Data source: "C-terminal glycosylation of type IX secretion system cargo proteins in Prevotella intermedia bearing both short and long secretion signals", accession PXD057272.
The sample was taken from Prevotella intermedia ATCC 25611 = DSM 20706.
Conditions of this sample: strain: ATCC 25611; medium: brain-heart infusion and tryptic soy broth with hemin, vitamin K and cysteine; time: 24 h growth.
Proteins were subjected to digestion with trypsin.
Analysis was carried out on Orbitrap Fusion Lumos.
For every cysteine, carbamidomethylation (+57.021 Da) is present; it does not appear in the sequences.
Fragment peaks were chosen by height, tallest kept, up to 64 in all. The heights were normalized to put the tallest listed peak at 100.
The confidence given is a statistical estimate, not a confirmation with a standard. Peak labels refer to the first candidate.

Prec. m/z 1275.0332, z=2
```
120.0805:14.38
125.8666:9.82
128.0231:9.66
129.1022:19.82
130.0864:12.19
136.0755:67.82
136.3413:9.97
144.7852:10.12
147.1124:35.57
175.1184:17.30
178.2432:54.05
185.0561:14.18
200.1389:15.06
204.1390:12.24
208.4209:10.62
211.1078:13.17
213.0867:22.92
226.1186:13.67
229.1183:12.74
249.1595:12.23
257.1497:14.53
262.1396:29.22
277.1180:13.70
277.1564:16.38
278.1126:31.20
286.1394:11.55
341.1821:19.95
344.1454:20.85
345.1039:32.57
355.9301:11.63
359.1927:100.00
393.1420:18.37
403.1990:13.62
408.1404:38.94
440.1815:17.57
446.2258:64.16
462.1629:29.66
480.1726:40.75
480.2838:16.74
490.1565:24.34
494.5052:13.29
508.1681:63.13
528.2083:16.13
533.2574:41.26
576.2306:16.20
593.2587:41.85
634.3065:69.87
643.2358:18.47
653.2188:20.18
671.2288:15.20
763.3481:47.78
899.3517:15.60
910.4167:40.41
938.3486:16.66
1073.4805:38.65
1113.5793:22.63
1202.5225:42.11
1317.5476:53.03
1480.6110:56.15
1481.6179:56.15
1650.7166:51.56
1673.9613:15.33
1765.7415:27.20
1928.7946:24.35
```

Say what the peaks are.
147.1124 (y1), 262.1396 (y2), 359.1927 (y3), 446.2258 (y4), 533.2574 (y5), 634.3065 (y6), 763.3481 (y7), 910.4167 (y8), 1073.4805 (y9), 1202.5225 (y10), 1317.5476 (y11), 1480.6110 (y12), 1650.7166 (y14), 1765.7415 (y15), 1928.7946 (y16), 229.1183 (b2), 344.1454 (b3), 129.1022 (y1-H2O), 130.0864 (y1-NH3), 341.1821 (y3-H2O), 211.1078 (b2-H2O), 440.1815 (b5-H2O), 938.3486 (b9-H2O), 213.0867 (int. PD), 249.1595 (int. LY-CO), 277.1180 (int. FE), 277.1564 (int. LY), 278.1126 (int. GGY), 286.1394 (int. DGL), 345.1039 (int. N[+0.9840]DGG), 393.1420 (int. DGGY), 408.1404 (int. YDE), 120.0805 (imm(F)), 136.0755 (imm(Y)), 1481.6179 (y12 M+1)

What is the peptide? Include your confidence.
* IN[+0.9840]DGGYYDGLYDEYFETSSPDK	0.95

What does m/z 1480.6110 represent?
The peak at m/z 1480.6110 is the ion y12, which here means the last 12 residues (YDEYFETSSPDK), charge 1+.

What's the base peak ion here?
Ion y3 is the peak at m/z 359.1927: the last 3 residues (PDK), charge 1+.